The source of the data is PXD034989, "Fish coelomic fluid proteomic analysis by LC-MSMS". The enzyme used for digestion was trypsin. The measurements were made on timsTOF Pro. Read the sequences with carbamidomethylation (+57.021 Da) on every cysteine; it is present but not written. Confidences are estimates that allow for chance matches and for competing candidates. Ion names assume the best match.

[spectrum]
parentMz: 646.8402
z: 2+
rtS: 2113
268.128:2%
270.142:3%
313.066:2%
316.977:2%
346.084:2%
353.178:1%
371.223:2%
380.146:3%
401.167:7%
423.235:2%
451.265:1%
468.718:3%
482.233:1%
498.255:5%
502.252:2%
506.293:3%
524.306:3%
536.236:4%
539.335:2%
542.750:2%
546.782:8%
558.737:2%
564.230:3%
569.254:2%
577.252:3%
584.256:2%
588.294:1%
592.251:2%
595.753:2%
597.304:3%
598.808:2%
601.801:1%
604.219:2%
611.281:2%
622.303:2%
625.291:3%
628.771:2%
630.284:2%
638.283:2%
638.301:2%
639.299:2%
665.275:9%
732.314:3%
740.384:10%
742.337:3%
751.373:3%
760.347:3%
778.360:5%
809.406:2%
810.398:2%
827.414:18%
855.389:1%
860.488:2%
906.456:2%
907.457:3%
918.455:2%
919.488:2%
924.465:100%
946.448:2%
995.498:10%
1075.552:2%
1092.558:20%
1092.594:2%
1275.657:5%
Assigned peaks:
ion	m/z
y8	924.465
y10	1092.558
y7	827.414
y9	995.498
y6	740.384
int PSTDYT	665.275
y10++	546.782
int PSTD	401.167
y9++	498.255
y11++	597.304
y4-H2O	506.293
int TDY	380.146
int TPA	270.142
y4	524.306
int PSTDY	564.230
y8-H2O	906.456
y5-NH3	622.303
int PAPSTD	569.254
y7-H2O	809.406
y11-H2O++	588.294
Top candidate: VTPAPSTDYTLK [0.99]
Modifications: none
Chemical formula: C58H93N13O20
Theoretical neutral mass: 1291.6660 Da
Intensity explained: 69%
Cleavages seen: 7 of 11
Order not shown by the fragments: T7-D8, Y9-K12